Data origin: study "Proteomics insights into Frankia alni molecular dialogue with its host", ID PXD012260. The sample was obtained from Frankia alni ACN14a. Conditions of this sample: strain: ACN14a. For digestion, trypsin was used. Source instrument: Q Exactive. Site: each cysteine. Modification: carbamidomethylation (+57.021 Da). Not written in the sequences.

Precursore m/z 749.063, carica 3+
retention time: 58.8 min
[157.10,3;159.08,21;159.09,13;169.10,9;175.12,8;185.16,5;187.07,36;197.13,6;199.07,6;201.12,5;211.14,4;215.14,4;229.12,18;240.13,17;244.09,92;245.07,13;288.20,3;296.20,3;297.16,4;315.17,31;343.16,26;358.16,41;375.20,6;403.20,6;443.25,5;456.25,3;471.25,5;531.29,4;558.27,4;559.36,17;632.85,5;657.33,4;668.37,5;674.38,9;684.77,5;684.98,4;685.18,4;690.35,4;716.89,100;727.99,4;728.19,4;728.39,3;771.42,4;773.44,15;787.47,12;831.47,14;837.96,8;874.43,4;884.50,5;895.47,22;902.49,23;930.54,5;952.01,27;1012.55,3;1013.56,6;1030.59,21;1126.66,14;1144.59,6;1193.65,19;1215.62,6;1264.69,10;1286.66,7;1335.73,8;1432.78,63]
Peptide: DAGVLDEIPAAYKDIDTVLAR
Certainty: 99%
Next best: none in contention
Bonds covered: 16 of 20; Protein: 3'-phosphate/5'-hydroxy nucleic acid ligase (FRAAL4283, Q0RHU8); Protein positions: 365-385; Order not fixed by the main ion series: D1-A2, T17-A20
Peak assignments:
| m/z | ion |
|---|---|
| 157.10 | int GV |
| 159.08 | a2 |
| 169.10 | int PA |
| 175.12 | y1 |
| 187.07 | b2 |
| 201.12 | int TV |
| 211.14 | int IP |
| 229.12 | int LD |
| 240.13 | int PAA |
| 244.09 | b3 |
| 315.17 | a4 |
| 343.16 | b4 |
| 358.16 | int LDE |
| 403.20 | int PAAY |
| 456.25 | b5 |
| 471.25 | int LDEI |
| 531.29 | int PAAYK |
| 559.36 | y5 |
| 632.85 | y11(2+) |
| 668.37 | y12(2+) |
| 674.38 | y6 |
| 716.89 | y13(2+) |
| 773.44 | y14(2+) |
| 787.47 | y7 |
| 837.96 | y15(2+) |
| 895.47 | y16(2+) |
| 902.49 | y8 |
| 952.01 | y17(2+) |
| 1013.56 | y9-NH3 |
| 1030.59 | y9 |
| 1193.65 | y10 |
| 1264.69 | y11 |
| 1335.73 | y12 |
| 1432.78 | y13 |